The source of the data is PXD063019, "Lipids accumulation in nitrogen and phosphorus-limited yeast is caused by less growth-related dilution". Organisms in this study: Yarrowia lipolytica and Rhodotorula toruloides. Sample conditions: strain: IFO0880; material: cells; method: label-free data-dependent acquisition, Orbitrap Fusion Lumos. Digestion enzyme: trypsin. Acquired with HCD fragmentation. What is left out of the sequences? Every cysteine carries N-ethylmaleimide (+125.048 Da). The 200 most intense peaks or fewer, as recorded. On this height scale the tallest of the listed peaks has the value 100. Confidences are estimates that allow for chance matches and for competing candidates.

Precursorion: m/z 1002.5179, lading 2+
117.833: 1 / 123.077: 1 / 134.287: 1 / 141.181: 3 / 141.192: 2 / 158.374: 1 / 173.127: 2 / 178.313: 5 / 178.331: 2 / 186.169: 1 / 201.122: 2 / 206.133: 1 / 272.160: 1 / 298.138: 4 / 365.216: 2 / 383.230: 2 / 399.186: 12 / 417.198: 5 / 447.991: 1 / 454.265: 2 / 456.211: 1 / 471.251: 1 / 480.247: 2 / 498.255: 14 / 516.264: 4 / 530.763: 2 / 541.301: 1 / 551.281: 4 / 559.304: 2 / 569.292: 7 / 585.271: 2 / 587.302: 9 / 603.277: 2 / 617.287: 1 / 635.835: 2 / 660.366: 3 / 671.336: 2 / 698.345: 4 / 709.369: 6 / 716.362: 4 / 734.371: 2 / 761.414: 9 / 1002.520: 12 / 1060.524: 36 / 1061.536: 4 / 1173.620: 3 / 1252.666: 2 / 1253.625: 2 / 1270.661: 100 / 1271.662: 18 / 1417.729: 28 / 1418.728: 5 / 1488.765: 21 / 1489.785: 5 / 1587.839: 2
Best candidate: DSITVAFPIPSDTPTSSIR
Probability: 0.90
Monoisotopic mass: 2003.0211 Da
Precursor mass error: +0.1 ppm
Cleavages seen: 8 of 18
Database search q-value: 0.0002
Organism: Rhodotorula toruloides
Observed mass: 2003.021 Da
Order not shown by the fragments: D1-T4, P10-D12, P14-R19
Annotated peaks:
  173.127 int(SI-CO)
  201.122 int(SI)
  272.160 int(TVA)
  298.138 b3-H2O
  399.186 b4-H2O
  417.198 b4
  498.255 b5-H2O
  516.264 b5
  530.763 y10(2+)
  559.304 a6
  569.292 b6-H2O
  587.302 b6
  635.835 y12(2+)
  660.366 y6
  709.369 y13(2+)
  716.362 b7-H2O
  734.371 b7
  761.414 y7
  1002.520 parent(2+)
  1060.524 y10
  1061.536 y10 iso1
  1173.620 y11
  1253.625 y12-NH3
  1270.661 y12
  1271.662 y12 iso1
  1417.729 y13
  1418.728 y13 iso1
  1488.765 y14
  1587.839 y15